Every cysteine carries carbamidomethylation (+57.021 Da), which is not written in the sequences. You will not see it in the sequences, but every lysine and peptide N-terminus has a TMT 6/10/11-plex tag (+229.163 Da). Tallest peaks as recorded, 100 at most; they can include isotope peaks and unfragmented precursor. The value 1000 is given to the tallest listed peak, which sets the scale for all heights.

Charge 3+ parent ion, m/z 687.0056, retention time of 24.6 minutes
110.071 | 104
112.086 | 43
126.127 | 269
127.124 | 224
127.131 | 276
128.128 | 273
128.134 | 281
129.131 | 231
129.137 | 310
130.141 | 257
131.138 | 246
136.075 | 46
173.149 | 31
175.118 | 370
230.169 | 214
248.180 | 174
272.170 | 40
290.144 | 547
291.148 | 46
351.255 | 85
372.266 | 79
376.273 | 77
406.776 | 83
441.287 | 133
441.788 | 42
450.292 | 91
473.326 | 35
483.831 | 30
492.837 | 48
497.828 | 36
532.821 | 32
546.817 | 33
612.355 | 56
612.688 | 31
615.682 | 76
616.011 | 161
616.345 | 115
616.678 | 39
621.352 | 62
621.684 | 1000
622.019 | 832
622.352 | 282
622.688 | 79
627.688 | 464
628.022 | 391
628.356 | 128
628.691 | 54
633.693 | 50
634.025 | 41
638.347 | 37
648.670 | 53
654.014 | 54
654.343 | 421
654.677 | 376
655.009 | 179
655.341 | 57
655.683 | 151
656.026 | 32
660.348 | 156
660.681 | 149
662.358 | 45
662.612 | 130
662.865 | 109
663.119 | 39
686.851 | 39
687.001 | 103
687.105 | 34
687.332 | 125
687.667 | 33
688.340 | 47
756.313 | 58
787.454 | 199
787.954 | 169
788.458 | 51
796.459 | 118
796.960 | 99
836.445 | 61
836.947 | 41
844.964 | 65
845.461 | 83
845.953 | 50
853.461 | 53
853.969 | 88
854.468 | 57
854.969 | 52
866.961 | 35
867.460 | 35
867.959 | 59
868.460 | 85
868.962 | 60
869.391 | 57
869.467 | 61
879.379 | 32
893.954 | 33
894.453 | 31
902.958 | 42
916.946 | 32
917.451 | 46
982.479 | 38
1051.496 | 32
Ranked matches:
#1 KRS[Phospho]S[Phospho]ILYSTDDR - 0.99
Modified residues: phosphorylation on S3 and phosphorylation on S4
Chemical formula: C76[13C]8H143N21[15N]2O32P2
Bond coverage: 6 of 11
Source protein: GPI alpha-1,2-mannosyltransferase 3 (pigb, Q7SXZ1)
Protein positions: 22-33
Neutral mass: 2057.995 Da
Order taken from the database: K1-R2, Y7-D10
Fragment ions: y1+ 175.12, y2+ 290.14, y6+ 756.31, y7+ 869.39, y8+ 982.48, b2++ 372.27, y9-H3PO4+ 1051.50, b3-H3PO4++ 406.78, b5-H3PO4++ 546.82, b10-H3PO4++ 836.45, b11-H3PO4++ 893.95, prec-H3PO4+++ 654.34, prec+++ 687.00, imm R-NH3 112.09, imm Y 136.08, intact tag 230.17, reporter ion 126.13, reporter ion 127.12, reporter ion 127.13, reporter ion 128.13, reporter ion 128.13, reporter ion 129.13, reporter ion 129.14, reporter ion 130.14, reporter ion 131.14, y2+ 13C 291.15, prec-H3PO4+++ 13C 654.68, prec-H3PO4+++ 13C2 655.01, prec-H3PO4+++ 13C3 655.34, prec+++ 13C 687.33, prec+++ 13C2 687.67, b10-H3PO4++ 13C 836.95, b11-H3PO4++ 13C 894.45

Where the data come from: Species sampled: Danio rerio. The sample: material: liver; extract: IMAC phosphopeptide enrichment; tmt mix: wild type and elovl6 knockout livers. The peptides come from proteins digested with trypsin. The peptide ions were fragmented by HCD; the mass spectrometer was Q Exactive Plus.